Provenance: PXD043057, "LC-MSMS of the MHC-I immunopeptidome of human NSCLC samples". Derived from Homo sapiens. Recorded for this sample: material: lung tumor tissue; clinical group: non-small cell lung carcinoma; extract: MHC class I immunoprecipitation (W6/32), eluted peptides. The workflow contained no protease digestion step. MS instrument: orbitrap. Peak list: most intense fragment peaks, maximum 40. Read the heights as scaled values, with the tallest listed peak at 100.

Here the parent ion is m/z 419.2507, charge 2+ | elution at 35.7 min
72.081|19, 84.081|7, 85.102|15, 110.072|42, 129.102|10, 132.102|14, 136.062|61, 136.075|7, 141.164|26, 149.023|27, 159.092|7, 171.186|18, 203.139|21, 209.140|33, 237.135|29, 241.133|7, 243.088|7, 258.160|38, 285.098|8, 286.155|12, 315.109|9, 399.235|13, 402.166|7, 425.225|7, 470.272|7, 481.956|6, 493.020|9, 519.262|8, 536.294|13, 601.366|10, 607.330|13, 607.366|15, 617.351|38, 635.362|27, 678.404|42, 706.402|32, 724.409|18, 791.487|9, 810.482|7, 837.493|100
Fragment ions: 72.081: immonium V; 84.081: immonium K-NH3; 110.072: immonium H; 132.102: y1; 203.139: y2; 209.140: a2; 237.135: b2; 399.235: internal VNGK; 519.262: b5-NH3; 536.294: b5; 601.366: y6; 607.366: a6; 617.351: b6-H2O; 635.362: b6; 678.404: a7; 706.402: b7; 837.493: precursor
Call: HVNGKVAL
ID confidence: 80%
Alternative assignments: IERHVAI - 20%
More than one peptide fits the precursor and some of the fragments.
Neutral mass: 836.487 Da